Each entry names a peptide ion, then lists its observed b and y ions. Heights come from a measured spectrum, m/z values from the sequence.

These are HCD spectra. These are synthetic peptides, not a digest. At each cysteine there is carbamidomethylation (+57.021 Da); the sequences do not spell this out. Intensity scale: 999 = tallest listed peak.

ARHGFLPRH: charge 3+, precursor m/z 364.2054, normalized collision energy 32
156.0768:365 y1
183.1059:278 b3^2+
205.1190:75 y3^2+
211.6166:133 b4^2+
228.1455:180 b2
285.1508:46 b5^2+
312.1779:65 y2
341.6928:17 b6^2+
363.7059:20 y6^2+
365.2044:78 b3
409.2306:999 y3
422.2259:599 b4
522.3147:164 y4
569.2943:504 b5
669.3831:36 y5
682.3784:26 b6
726.4045:48 y6

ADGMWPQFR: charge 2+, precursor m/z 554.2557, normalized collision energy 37
175.1190:200 y1
187.0713:132 b2
244.0928:415 b3
274.1530:22 y4^2+
322.1874:48 y2
367.1927:13 y5^2+
375.1333:24 b4
450.2459:41 y3
547.2987:999 y4
561.2126:28 b5
733.3780:457 y5
864.4185:39 y6
921.4399:169 y7
1036.4669:24 y8

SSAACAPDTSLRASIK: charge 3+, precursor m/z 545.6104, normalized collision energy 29
147.1128:73 y1
175.0713:152 b2
246.1084:190 b3
260.1969:23 y2
317.1456:102 b4
347.2289:9 y3
418.2660:11 y4
438.2691:80 y8^2+
477.1762:15 b5
495.7826:18 y9^2+
544.3090:920 y10^2+
548.2133:9 b6
574.3671:14 y5
579.8275:674 y11^2+
659.8428:999 y12^2+
687.4512:9 y6
695.3614:774 y13^2+
730.8799:488 y14^2+
774.3959:38 y15^2+
875.5309:53 y8
990.5579:30 y9
1087.6106:238 y10
1158.6477:37 y11

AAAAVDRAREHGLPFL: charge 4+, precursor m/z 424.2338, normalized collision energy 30
132.1019:328 y1
143.0815:100 b2
214.1186:20 b3
279.1703:26 y2
285.1557:7 b4
376.2231:21 y3
383.5355:48 b11^3+
402.5427:111 b12^3+
440.2373:40 b13^3+
472.5883:5 b14^3+
506.2701:13 b10^2+
603.3104:734 b12^2+
659.8524:999 b13^2+

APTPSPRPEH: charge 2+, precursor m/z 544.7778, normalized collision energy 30
156.0768:100 y1
169.0972:287 b2
270.1448:235 b3
318.1666:13 y5^2+
382.1721:11 y3
410.2090:534 y7^2+
460.7329:153 y8^2+
509.2592:126 y9^2+
635.3260:152 y5
722.3580:105 y6
819.4108:999 y7
920.4584:309 y8
933.4789:52 b9
1017.5112:25 y9

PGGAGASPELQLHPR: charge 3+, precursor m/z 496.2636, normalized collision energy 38
155.0815:325 b2
175.1190:442 y1
205.1190:89 y3^2+
212.1030:384 b3
261.6610:41 y4^2+
272.1717:999 y2
283.1401:273 b4
340.1616:155 b5
382.2323:40 y6^2+
409.2306:571 y3
411.1987:282 b6
495.2800:290 y8^2+
498.2307:465 b7
522.3147:787 y4
538.7960:76 y9^2+
608.3094:41 b13^2+
650.3733:813 y5
724.3260:356 b9
763.4573:617 y6
892.4999:276 y7
989.5527:613 y8
1076.5847:220 y9
1147.6218:46 y10
1204.6433:46 y11

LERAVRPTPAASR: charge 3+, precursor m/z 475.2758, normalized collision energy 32
175.1190:324 y1
243.1339:120 b2
251.1426:289 y5^2+
262.1510:25 y2
333.1881:96 y3
350.1928:52 y7^2+
363.2245:854 b6^2+
399.2350:92 b3
404.2252:122 y4
428.2434:69 y8^2+
462.2747:101 b8^2+
470.2722:212 b4
477.7776:108 y9^2+
501.2780:999 y5
513.2961:489 y10^2+
546.3196:187 b10^2+
569.3406:142 b5
581.8382:432 b11^2+
602.3256:84 y6
625.3542:450 b12^2+
699.3784:646 y7
725.4417:36 b6

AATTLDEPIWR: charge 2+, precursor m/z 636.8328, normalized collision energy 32
143.0815:182 b2
175.1190:107 y1
244.1292:110 b3
345.1768:41 b4
361.1983:94 y2
458.2609:14 b5
464.7480:16 y7^2+
474.2823:23 y3
515.2719:4 y8^2+
565.7957:4 y9^2+
571.3351:758 y4
573.2878:7 b6
601.3142:4 y10^2+
700.3777:564 y5
702.3304:3 b7
799.3832:8 b8
815.4046:999 y6
928.4887:531 y7
1029.5364:309 y8
1130.5841:112 y9
1201.6212:5 y10

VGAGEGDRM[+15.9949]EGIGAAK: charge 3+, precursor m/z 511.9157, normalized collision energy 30
147.1128:97 y1
157.0972:188 b2
218.1499:39 y2
228.1343:34 b3
289.1870:12 y3
346.2085:24 y4
474.7502:42 y9^2+
516.3140:30 y6
532.2637:14 y10^2+
560.7744:144 y11^2+
625.2957:58 y12^2+
653.8065:288 y13^2+
689.3250:363 y14^2+
717.8357:999 y15^2+

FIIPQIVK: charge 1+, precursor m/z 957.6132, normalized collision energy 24
261.1598:27 b2
359.2653:25 y3
374.2438:21 b3
487.3239:17 y4
584.3766:999 y5
599.3552:72 b5
697.4607:86 y6
712.4392:183 b6
811.5076:160 b7

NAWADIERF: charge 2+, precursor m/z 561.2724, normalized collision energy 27
166.0863:104 y1
186.0873:254 b2
322.1874:46 y2
372.1666:330 b3
443.2037:52 b4
451.2299:89 y3
468.7323:136 y7^2+
478.7329:15 b8^2+
504.2509:12 y8^2+
558.2307:10 b5
564.3140:168 y4
679.3409:416 y5
750.3781:999 y6
936.4574:806 y7
956.4584:12 b8
1007.4945:34 y8

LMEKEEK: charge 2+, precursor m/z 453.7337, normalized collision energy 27
147.1128:267 y1
245.1318:390 b2
276.1554:312 y2
397.1917:274 y6^2+
405.1980:93 y3
533.2930:125 y4
631.3120:97 b5
662.3356:999 y5
793.3760:697 y6